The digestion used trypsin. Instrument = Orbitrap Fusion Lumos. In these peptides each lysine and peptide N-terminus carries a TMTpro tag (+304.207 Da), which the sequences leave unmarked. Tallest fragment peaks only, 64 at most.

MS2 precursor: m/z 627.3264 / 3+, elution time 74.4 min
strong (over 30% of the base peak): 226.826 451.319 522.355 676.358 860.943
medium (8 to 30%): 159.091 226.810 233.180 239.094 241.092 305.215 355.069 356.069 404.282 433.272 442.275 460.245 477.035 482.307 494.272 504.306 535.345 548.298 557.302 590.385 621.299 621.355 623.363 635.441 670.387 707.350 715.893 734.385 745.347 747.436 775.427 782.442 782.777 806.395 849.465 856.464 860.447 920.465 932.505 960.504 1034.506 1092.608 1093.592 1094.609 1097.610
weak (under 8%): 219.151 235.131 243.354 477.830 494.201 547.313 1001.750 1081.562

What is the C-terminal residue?
Arginine (R)

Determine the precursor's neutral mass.
Result 1878.957 Da; calc: (m/z − 1.00728) × 3.

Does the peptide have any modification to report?
Affirmative: oxidation on M12.

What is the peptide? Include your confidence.
QDAGVGQWIDLM(ox)AR
Assignment confidence: 0.99

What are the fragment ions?
imm. W (159.091), whole tag (305.215), b1 (433.272), y4-CH4SO (442.275), b2 (548.298), y5-CH4SO (557.302), y5 (621.299), y6-CH4SO (670.387), b4 (676.358), y6 (734.385), a5 (747.436), b5 (775.427), y7-CH4SO (856.464), y7 (920.465), a7 (932.505), b7 (960.504)